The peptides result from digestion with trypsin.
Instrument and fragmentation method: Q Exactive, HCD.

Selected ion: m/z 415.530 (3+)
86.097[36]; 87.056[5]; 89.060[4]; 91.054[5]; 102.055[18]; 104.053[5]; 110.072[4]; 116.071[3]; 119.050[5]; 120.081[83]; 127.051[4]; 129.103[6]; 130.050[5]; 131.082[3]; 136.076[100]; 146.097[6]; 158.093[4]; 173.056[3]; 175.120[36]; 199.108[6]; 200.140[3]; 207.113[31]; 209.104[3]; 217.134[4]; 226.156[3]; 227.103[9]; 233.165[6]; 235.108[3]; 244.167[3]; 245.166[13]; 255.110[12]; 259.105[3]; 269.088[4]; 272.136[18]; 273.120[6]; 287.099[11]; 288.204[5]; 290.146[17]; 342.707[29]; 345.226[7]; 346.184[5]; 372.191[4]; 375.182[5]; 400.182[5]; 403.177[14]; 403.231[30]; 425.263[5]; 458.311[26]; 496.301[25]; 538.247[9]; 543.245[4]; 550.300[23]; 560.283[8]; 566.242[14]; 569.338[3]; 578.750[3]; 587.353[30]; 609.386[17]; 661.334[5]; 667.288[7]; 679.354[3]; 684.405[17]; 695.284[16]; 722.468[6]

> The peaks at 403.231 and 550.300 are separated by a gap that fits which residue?
The separation is 147.069, consistent with phenylalanine (F) at residue mass 147.068.

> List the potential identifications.
DRMYEFLDR
Confidence: confident
Runners-up: none

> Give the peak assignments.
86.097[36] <immonium L/I>; 87.056[5] <unknown>; 89.060[4] <unknown>; 91.054[5] <unknown>; 102.055[18] <immonium E>; 104.053[5] <immonium M>; 110.072[4] <unknown>; 116.071[3] <unknown>; 119.050[5] <unknown>; 120.081[83] <immonium F>; 127.051[4] <unknown>; 129.103[6] <unknown>; 130.050[5] <unknown>; 131.082[3] <unknown>; 136.076[100] <immonium Y>; 146.097[6] <unknown>; 158.093[4] <y1-NH3>; 173.056[3] <unknown>; 175.120[36] <y1>; 199.108[6] <unknown>; 200.140[3] <unknown>; 207.113[31] <unknown>; 209.104[3] <unknown>; 217.134[4] <unknown>; 226.156[3] <unknown>; 227.103[9] <unknown>; 233.165[6] <unknown>; 235.108[3] <unknown>; 244.167[3] <unknown>; 245.166[13] <unknown>; 255.110[12] <b2-NH3>; 259.105[3] <unknown>; 269.088[4] <unknown>; 272.136[18] <b2>; 273.120[6] <y2-NH3>; 287.099[11] <unknown>; 288.204[5] <unknown>; 290.146[17] <y2>; 342.707[29] <unknown>; 345.226[7] <unknown>; 346.184[5] <unknown>; 372.191[4] <unknown>; 375.182[5] <a3>; 400.182[5] <unknown>; 403.177[14] <b3>; 403.231[30] <y3>; 425.263[5] <unknown>; 458.311[26] <unknown>; 496.301[25] <unknown>; 538.247[9] <a4>; 543.245[4] <unknown>; 550.300[23] <y4>; 560.283[8] <unknown>; 566.242[14] <b4>; 569.338[3] <unknown>; 578.750[3] <unknown>; 587.353[30] <unknown>; 609.386[17] <unknown>; 661.334[5] <y5-H2O>; 667.288[7] <a5>; 679.354[3] <unknown>; 684.405[17] <unknown>; 695.284[16] <b5>; 722.468[6] <unknown>

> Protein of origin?
Large ribosomal subunit protein uL5 (rplE, Q889V9, Pseudomonas syringae), residues 94 to 102.